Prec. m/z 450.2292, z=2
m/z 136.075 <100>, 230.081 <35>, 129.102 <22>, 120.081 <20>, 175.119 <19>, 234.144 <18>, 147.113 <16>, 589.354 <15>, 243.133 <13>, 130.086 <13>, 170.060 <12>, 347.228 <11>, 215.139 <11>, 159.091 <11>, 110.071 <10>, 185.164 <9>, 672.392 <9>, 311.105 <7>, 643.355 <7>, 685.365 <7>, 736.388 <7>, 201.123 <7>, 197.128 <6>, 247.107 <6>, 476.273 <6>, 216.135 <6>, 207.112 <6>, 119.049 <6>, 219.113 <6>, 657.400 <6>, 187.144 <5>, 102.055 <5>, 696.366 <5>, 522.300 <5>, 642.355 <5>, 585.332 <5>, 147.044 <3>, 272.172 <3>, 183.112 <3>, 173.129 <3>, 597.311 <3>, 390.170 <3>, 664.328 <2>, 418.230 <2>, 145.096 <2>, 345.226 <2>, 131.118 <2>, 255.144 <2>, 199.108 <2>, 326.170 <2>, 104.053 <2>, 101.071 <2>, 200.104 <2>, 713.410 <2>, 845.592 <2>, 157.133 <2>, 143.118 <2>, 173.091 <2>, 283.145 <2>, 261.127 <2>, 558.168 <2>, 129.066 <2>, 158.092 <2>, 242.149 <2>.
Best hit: YM[Oxidation]IELSK
Confidence in the match: 99%
Mods: oxidation on M2; Elemental formula: C40H66N8O13S; Calculated mass: 898.4470 Da; Mass error: -3.5 ppm; Backbone bonds with an ion: 6 of 6; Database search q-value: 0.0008; Source protein: fructose-bisphosphatase (PCOR1329_LOCUS15409, A0ABN9QWS0); Stretches of unproven order: none
Marked peaks: {"147.113": "y1", "234.144": "y2", "347.228": "y3", "476.273": "y4", "589.354": "y5", "736.388": "y6", "311.105": "b2", "129.102": "y1-18", "130.086": "y1-17", "216.135": "y2-18", "672.392": "y6-64", "247.107": "b2-64", "418.230": "prec-64^2+", "390.170": "internal M[Oxidation]IE", "102.055": "imm(E)", "104.053": "imm(M)", "136.075": "imm(Y)"}

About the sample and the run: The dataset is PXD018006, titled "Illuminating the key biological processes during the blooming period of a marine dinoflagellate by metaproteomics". The sample material stems from Prorocentrum donghaiense. Sample conditions: material: cells (field phytoplankton); setting: coastal sea, dinoflagellate bloom area; extract: tryptic peptides, high-pH reversed-phase fraction. Protease: trypsin. How were the spectra acquired? On Q Exactive HF, using HCD.